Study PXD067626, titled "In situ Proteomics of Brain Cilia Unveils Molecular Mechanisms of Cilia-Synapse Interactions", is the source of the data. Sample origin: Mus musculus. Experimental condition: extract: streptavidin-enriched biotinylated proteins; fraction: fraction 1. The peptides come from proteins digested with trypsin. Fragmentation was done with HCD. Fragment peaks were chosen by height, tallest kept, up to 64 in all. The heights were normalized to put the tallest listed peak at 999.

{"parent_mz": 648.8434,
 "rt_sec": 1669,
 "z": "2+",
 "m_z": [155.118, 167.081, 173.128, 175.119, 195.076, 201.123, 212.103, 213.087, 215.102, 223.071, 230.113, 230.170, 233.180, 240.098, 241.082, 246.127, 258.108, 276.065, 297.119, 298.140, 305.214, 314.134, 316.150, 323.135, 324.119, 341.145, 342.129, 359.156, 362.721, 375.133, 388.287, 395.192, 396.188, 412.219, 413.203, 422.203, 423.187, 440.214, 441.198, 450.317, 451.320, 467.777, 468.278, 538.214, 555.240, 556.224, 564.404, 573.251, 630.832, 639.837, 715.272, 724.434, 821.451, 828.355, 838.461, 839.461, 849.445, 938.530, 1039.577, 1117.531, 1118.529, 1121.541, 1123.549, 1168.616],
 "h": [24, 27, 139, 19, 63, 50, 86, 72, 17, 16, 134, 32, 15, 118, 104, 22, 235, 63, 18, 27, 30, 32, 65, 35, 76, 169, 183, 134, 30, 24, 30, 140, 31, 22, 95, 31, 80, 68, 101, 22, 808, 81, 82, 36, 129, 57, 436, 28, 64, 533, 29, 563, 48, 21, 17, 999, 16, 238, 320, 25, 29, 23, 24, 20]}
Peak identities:
451.320,y(1) +K(tmtpro)
564.404,y(2) +L
724.434,y(3) +C(cam)
839.461,y(4) +D
938.530,y(5) +V
1039.577,y(6) +T
1168.616,y(7) +E
258.108,b(2) +QE
359.156,b(3) +T
573.251,b(5) +VD
821.451,y(4)-18
240.098,b(2)-18
241.082,b(2)-17
341.145,b(3)-18
342.129,b(3)-17
440.214,b(4)-18
441.198,b(4)-17
555.240,b(5)-18
556.224,b(5)-17
715.272,b(6)-18
828.355,b(7)-18
230.113,a(2)
639.837,p-18^2+
173.128,TV-28 internal
201.123,TV internal
215.102,VD internal
276.065,DC(cam) internal
298.140,TVD-18 internal
316.150,TVD internal
375.133,VDC(cam) internal
305.214,tag ion
Leading candidate: QETVDC(cam)LK(tmtpro)
How sure: 99%
PTMs: carbamidomethylation on C6 and a TMTpro tag on K8
Elemental formula: C48[13C]7H94N12[15N]2O19S
Theoretical neutral mass: 1295.6716 Da
Precursor error: +0.5 ppm
Explained intensity: 81%
Backbone bonds with an ion: 7 of 7
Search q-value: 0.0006
Precursor neutral mass: 1295.672 Da